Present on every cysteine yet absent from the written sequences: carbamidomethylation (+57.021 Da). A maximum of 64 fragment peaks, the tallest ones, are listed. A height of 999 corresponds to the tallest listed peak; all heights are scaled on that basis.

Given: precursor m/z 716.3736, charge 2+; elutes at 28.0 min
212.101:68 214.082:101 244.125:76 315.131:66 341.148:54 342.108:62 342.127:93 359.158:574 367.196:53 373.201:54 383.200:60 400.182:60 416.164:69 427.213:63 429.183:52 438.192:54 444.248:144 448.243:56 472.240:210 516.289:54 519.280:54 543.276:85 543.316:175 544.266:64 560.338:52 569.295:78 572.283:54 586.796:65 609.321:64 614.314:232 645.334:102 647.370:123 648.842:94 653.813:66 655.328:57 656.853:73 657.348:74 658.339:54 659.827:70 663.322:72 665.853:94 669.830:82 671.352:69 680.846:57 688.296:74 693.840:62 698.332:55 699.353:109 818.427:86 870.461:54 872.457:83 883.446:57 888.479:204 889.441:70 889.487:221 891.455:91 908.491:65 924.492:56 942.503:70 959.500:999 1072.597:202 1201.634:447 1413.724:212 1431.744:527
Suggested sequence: none found

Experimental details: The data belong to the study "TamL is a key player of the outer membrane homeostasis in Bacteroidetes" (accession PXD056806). The sample was taken from Flavobacterium johnsoniae. Experimental condition: medium: CYE medium. The digesting enzyme was trypsin. Spectrometer: timsTOF Pro.